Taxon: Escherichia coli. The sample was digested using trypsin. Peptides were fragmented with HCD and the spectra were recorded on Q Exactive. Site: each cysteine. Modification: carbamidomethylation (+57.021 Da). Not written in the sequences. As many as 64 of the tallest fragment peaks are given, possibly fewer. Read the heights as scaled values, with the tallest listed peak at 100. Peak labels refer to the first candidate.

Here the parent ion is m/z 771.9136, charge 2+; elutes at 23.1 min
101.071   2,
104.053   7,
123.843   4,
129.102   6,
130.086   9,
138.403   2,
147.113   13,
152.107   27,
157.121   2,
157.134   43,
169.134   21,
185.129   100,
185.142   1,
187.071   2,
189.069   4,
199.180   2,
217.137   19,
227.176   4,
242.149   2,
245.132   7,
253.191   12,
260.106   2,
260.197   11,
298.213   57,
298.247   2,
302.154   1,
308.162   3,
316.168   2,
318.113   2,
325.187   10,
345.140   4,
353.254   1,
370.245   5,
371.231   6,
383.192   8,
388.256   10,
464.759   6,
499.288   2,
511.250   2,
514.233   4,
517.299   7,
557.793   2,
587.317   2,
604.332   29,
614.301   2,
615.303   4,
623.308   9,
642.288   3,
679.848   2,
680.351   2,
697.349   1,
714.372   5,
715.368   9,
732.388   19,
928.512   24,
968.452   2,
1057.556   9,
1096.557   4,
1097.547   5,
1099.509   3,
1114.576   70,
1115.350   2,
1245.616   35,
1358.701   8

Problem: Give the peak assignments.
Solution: y(1) +K at 147.113, y(2) +L at 260.197, y(3) +Q at 388.256, y(4) +E at 517.299, y(5) +S at 604.332, y(6) +Q at 732.388, y(7) +K[+68.0262] at 928.512, y(7)++ at 464.759, y(8) +E at 1057.556, y(9) +G at 1114.576, y(9)++ at 557.793, y(10) +M at 1245.616, y(10)++ at 623.308, y(11) +L at 1358.701, y(11)++ at 679.848, b(2) +AL at 185.129, b(3) +L at 298.213, y(1)-H2O at 129.102, y(1)-NH3 at 130.086, y(3)-H2O at 370.245, y(3)-NH3 at 371.231, y(4)-H2O at 499.288, y(6)-H2O at 714.372, y(6)-NH3 at 715.368, y(9)-H2O at 1096.557, y(9)-NH3 at 1097.547, y(10)-H2O++ at 614.301, a(2) at 157.134, GE internal at 187.071, MG internal at 189.069, LL-CO internal at 199.180, LM-CO internal at 217.137, LL internal at 227.176, QL internal at 242.149, LM internal at 245.132, LMG internal at 302.154, MGE internal at 318.113, K[+68.0262]Q internal at 325.187, QSE internal at 345.140, GEK[+68.0262] internal at 383.192, GEK[+68.0262]Q internal at 511.250, MGEK[+68.0262] internal at 514.233, Q immonium at 101.071, M immonium at 104.053, y(11)++ iso1 at 680.351

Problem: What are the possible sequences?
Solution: ALLMGEK[+68.0262]QSEQLK
Assignment confidence: 99%

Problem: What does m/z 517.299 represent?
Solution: m/z 517.299, ion y(4), the last 4 residues (EQLK), charge 1+.

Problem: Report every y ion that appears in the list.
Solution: y1, y2, y3, y4, y5, y6, y7, y8, y9, y10 and y11.

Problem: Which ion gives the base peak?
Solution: The ion b(2) gives the peak at m/z 185.129; it corresponds to the first 2 residues (AL), charge 1+.